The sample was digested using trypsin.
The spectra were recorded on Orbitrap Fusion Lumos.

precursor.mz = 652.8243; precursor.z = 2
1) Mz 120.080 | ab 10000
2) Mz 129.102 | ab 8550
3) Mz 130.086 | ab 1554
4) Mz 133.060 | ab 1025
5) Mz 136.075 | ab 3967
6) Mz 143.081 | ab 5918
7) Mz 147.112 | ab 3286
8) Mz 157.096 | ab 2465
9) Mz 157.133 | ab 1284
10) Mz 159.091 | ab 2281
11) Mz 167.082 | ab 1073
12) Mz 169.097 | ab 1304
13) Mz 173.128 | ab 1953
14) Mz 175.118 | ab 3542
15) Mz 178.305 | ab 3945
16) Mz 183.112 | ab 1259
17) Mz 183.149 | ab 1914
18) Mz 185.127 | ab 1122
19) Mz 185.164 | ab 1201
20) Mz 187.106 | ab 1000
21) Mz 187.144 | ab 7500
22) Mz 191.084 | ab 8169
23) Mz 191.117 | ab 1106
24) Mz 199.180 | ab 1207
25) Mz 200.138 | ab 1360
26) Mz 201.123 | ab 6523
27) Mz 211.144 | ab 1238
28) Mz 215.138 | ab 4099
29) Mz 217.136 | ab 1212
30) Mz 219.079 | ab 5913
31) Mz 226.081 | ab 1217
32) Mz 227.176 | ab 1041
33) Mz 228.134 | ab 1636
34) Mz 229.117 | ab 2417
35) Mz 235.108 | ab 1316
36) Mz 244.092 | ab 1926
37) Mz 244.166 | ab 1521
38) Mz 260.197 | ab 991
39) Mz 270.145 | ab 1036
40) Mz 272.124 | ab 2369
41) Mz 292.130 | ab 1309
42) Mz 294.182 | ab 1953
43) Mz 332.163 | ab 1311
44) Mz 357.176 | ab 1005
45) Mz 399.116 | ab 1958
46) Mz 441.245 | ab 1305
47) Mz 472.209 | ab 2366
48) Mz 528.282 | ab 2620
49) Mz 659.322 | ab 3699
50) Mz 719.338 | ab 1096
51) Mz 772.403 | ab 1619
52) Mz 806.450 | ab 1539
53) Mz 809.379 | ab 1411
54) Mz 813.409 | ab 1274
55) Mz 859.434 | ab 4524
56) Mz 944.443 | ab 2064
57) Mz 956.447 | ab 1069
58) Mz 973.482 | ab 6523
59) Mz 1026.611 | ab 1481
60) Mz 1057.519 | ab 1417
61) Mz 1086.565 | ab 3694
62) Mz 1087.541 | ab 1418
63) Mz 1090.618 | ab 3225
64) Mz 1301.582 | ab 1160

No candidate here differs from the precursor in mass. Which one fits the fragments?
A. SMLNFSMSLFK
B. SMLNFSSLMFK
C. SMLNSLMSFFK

Which one? C, SMLNSLMSFFK.

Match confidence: high, 99%
Marked peaks: imm(F) (120.080) | y1-H2O (129.102) | y1-NH3 (130.086) | y1 (147.112) | a2 (191.084) | b2 (219.079) | y2 (294.182) | b3 (332.163) | y3 (441.245) | y4 (528.282) | y5 (659.322) | y6 (772.403) | y7 (859.434) | y8-NH3 (956.447) | y8 (973.482) | y9 (1086.565)